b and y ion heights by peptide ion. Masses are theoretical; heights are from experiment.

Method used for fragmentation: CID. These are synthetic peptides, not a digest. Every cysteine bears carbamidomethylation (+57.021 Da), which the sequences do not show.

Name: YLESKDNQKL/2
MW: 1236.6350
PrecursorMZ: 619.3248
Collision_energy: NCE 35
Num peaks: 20
260.197 14 y2
277.155 58 b2
373.214 24 y6²⁺
388.255 10 y3
406.197 20 b3
416.730 12 y7²⁺
425.701 4 b7²⁺
481.251 26 y8²⁺
489.730 18 b8²⁺
493.229 16 b4
502.298 36 y4
537.793 20 y9²⁺
553.777 100 b9²⁺
736.351 14 b6
745.420 16 y6
832.452 50 y7
850.394 4 b7
961.495 70 y8
978.453 30 b8
1074.579 6 y9

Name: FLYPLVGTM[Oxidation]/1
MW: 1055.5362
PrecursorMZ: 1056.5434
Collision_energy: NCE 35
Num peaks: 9
423.191 7 y4
424.223 2 b3
521.276 1 b4
633.328 100 y6
634.360 13 b5
733.428 76 b6
790.450 13 b7
796.391 35 y7
891.497 19 b8

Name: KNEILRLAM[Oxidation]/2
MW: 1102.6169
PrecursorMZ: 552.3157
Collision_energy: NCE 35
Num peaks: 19
166.053 4 y1
237.090 3 y2
243.145 5 b2
350.174 3 y3
372.188 4 b3
377.732 2 b6²⁺
434.274 2 b7²⁺
469.793 24 b8²⁺
485.272 6 b4
488.268 2 y8²⁺
506.276 18 y4
598.356 4 b5
619.360 35 y5
732.444 31 y6
754.457 7 b6
861.486 39 y7
867.541 6 b7
938.578 13 b8
975.529 100 y8

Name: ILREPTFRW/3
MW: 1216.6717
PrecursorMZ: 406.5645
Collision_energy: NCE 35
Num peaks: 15
205.097 3 y1
227.175 11 b2
254.637 3 y3²⁺
256.663 3 b4²⁺
305.161 4 y4²⁺
353.687 8 y5²⁺
355.713 13 b6²⁺
361.198 3 y2
496.259 67 y7²⁺
507.298 7 b8²⁺
508.267 24 y3
512.319 5 b4
552.801 100 y8²⁺
609.314 4 y4
706.367 1 y5

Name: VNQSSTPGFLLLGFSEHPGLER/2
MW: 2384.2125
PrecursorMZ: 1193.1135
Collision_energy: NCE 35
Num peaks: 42
417.246 4 y3
429.209 2 b4
474.267 4 y4
516.241 6 b5
571.320 65 y5
617.289 6 b6
677.859 2 y12²⁺
708.379 29 y6
771.363 4 b8
807.936 4 y14²⁺
836.446 2 y15²⁺
837.421 25 y7
884.973 38 y16²⁺
907.957 4 b17²⁺
918.432 4 b9
924.453 33 y8
935.497 19 y17²⁺
979.013 13 y18²⁺
984.994 4 b19²⁺
1022.529 12 y19²⁺
1031.516 8 b10
1041.536 4 b20²⁺
1071.522 15 y9
1086.558 8 y20²⁺
1106.058 8 b21²⁺
1128.543 100 y10
1143.579 8 y21²⁺
1144.600 15 b11
1241.627 56 y11
1257.684 6 b12
1314.705 4 b13
1354.711 35 y12
1461.774 4 b14
1467.795 27 y13
1614.864 8 y14
1671.885 4 y15
1677.848 2 b16
1768.938 96 y16
1814.907 40 b17
1869.986 6 y17
1911.960 2 b18
1957.018 6 y18

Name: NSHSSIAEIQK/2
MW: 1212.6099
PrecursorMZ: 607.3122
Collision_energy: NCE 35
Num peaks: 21
257.106 1 b5²⁺
275.171 4 y2
339.141 4 b3
388.255 9 y3
426.173 5 b4
470.230 2 b9²⁺
506.775 100 y9²⁺
513.205 3 b5
517.298 7 y4
534.259 2 b10²⁺
550.291 17 y10²⁺
588.335 14 y5
626.289 3 b6
697.326 4 b7
701.419 6 y6
788.451 19 y7
826.369 12 b8
875.483 32 y8
939.453 7 b9
1012.542 4 y9
1067.512 8 b10

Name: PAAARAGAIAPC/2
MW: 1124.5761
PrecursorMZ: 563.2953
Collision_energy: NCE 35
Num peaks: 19
179.048 6 y1
276.101 60 y2
347.138 19 y3
390.230 2 b9²⁺
425.748 3 b10²⁺
443.732 2 y9²⁺
460.222 2 y4
467.272 2 b5
474.275 6 b11²⁺
514.769 1 y11²⁺
531.260 7 y5
538.310 3 b6
595.331 2 b7
666.368 4 b8
779.452 31 b9
815.419 1 y8
850.489 100 b10
886.456 1 y9
957.493 2 y10

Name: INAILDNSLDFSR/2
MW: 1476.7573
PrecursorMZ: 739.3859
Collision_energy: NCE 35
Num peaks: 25
228.134 7 b2
262.151 7 y2
299.171 30 b3
409.219 15 y3
412.255 28 b4
524.246 26 y4
525.340 17 b5
533.762 2 y9²⁺
590.304 2 y10²⁺
625.822 7 y11²⁺
637.330 23 y5
640.366 10 b6
682.844 5 y12²⁺
724.362 18 y6
754.409 3 b7
838.405 23 y7
841.441 6 b8
953.432 69 y8
954.525 30 b9
1066.516 100 y9
1069.552 12 b10
1179.600 18 y10
1216.621 7 b11
1250.638 17 y11
1303.653 4 b12

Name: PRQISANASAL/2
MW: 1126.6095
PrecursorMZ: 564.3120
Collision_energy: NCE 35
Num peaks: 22
203.139 16 y2
254.161 4 b2
290.171 14 y3
361.208 7 y4
382.220 4 b3
384.212 7 b7²⁺
419.730 18 b8²⁺
463.246 56 b9²⁺
475.251 14 y5
495.304 25 b4
498.765 100 b10²⁺
515.786 4 y10²⁺
546.288 65 y6
582.336 16 b5
633.320 11 y7
653.373 16 b6
746.404 4 y8
767.416 16 b7
838.453 40 b8
874.463 4 y9
925.485 25 b9
996.522 7 b10

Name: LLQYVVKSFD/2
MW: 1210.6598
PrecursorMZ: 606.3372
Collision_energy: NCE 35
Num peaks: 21
227.175 18 b2
281.113 14 y2
347.692 2 y6²⁺
355.234 45 b3
368.145 12 y3
422.768 2 b7²⁺
466.284 2 b8²⁺
493.253 91 y8²⁺
496.240 94 y4
518.297 26 b4
539.818 34 b9²⁺
549.795 12 y9²⁺
595.309 84 y5
617.366 29 b5
694.377 53 y6
716.434 64 b6
844.529 15 b7
857.440 100 y7
931.561 28 b8
985.499 38 y8
1078.630 9 b9

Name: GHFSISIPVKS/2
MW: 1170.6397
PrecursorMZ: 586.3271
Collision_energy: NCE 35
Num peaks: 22
195.088 31 b2
234.145 20 y2
333.213 4 y3
342.156 29 b3
371.698 2 b7²⁺
420.224 6 b8²⁺
429.188 10 b4
430.266 100 y4
469.758 4 b9²⁺
489.287 4 y9²⁺
533.806 39 b10²⁺
542.272 24 b5
543.350 18 y5
557.816 22 y10²⁺
629.304 14 b6
630.382 35 y6
742.388 71 b7
743.466 39 y7
830.498 65 y8
839.441 4 b8
938.509 49 b9
977.567 96 y9